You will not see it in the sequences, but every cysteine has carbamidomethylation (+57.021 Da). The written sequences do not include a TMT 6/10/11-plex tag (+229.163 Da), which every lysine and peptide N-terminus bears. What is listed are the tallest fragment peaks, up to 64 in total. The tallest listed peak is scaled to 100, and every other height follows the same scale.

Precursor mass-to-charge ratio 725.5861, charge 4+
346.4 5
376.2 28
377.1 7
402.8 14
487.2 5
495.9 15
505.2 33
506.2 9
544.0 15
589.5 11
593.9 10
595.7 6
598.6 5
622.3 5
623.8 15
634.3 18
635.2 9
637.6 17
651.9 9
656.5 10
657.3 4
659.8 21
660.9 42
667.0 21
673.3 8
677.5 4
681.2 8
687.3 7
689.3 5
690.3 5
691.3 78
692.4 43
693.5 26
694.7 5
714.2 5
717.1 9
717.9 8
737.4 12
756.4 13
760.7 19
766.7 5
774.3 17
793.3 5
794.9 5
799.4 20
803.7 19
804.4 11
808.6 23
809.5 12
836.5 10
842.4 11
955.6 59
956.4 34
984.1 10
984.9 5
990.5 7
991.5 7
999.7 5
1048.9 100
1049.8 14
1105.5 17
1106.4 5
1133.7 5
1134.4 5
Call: EM(ox)EHNTVCAAGTS(ph)PVGEIGEEK
Match confidence: good, 90%
Alternative assignments: EM(ox)EHNTVCAAGT(ph)SPVGEIGEEK [speculative, 5%]
Modified residues: oxidation on M2 and phosphorylation on S13 | Chemical formula: C111[13C]8H194N29[15N]2O46PS2 | Monoisotopic mass: 2898.3182 Da | Bond coverage: 12 of 21 | Protein: Protein SON (SON, P18583) | Taxon: Homo sapiens | Order not shown by the fragments: E1-V7, G11-T12, P14-V15
Annotation (first sequence): 376.2: y1; 505.2: y2; 634.3: y3; 691.3: y4; 804.4: y5; 402.8: y5^2+; 990.5: y7; 495.9: y7^2+; 593.9: y9^2+; 756.4: y12^2+; 544.0: b7^2+; 623.8: b8^2+; 774.3: b12^2+; 955.6: b15^2+; 984.1: b16^2+; 1048.9: b17^2+; 487.2: y2-18; 673.3: y4-18; 808.6: b13-98^2+; 999.7: b17-98^2+; 377.1: y1 isotope; 692.4: y4 isotope

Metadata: Species of origin: Homo sapiens. Recorded for this sample: material: liver biopsy; clinical group: chronic hepatitis C virus infection; treatment: before and after direct-acting antiviral therapy mixed in TMT plex. Data were collected on Orbitrap Fusion. Fragments were measured at unit resolution, so match them within 0.5 m/z.